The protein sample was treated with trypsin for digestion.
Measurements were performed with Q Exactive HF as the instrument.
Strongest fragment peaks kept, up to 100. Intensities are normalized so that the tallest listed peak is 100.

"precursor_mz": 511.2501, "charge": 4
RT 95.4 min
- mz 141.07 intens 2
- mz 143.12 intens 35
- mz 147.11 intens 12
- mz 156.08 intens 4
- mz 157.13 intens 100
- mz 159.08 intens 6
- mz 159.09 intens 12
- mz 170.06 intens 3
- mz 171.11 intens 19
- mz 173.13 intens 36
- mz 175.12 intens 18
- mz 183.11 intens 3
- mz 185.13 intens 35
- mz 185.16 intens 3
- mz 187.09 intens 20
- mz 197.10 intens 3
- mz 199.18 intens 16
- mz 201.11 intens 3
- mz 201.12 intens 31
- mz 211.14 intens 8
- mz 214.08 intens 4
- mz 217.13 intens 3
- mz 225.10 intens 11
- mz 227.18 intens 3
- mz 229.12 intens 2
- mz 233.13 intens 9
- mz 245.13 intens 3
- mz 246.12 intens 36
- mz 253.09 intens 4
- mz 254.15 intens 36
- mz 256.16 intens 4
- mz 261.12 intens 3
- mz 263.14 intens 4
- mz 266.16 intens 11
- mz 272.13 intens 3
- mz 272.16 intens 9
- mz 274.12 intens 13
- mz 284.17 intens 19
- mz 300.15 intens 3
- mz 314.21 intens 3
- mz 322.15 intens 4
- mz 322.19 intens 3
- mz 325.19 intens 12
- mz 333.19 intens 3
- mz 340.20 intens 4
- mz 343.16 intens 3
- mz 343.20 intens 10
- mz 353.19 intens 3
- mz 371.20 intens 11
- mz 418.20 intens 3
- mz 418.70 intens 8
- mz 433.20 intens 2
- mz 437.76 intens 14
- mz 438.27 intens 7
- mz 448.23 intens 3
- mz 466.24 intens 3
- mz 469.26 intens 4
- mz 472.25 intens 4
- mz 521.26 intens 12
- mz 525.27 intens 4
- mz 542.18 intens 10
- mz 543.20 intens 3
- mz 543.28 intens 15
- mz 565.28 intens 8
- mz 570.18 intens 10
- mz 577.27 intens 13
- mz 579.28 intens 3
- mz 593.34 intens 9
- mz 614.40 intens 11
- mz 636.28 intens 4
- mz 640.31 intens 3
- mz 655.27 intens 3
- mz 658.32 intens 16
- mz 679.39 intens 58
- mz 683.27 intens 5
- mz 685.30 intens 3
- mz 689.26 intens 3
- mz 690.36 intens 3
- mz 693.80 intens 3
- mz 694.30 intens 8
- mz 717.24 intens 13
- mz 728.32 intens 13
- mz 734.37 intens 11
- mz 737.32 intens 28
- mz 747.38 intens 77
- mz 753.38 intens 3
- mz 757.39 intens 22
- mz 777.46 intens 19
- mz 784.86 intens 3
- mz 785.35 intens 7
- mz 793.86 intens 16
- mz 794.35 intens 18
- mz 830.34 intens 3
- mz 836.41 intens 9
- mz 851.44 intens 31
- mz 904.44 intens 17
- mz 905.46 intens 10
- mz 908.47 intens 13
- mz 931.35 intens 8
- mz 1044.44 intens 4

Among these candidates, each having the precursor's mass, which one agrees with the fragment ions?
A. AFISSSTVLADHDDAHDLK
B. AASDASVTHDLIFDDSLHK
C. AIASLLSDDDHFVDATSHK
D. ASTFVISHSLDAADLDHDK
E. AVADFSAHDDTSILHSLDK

C. Matched b and y ions per candidate: 1 for A, 2 for B, 16 for C, 2 for D and 2 for E.

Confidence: very high
Fragment assignments: 157.13 a2 | 254.15 int IAS-H2O | 185.13 b2 | 737.32 y13 2+ | 757.39 y7 | 284.17 y2 | 904.44 y8 | 793.86 y14 2+ | 658.32 y6 | 543.28 y5 | 728.32 y13-H2O 2+ | 325.19 b4-H2O | 147.11 y1 | 521.26 y9 2+ | 266.16 y2-H2O | 371.20 y3 | 343.20 b4 | 272.16 int IAS | 438.27 b5-H2O | 472.25 y4 | 525.27 y5-H2O | 636.28 y11 2+ | 256.16 b3 | 353.19 y3-H2O | 784.86 y14-H2O 2+ | 640.31 y6-H2O | 693.80 y12 2+ | 314.21 int SLL
Another precursor seems to contribute: AVGDPIFFR (2+, m/z 511.28): 171.11 b2 | 175.12 y1 | 322.19 y2 | 343.16 b4 | 469.26 y3 | 679.39 y5 | 851.44 y7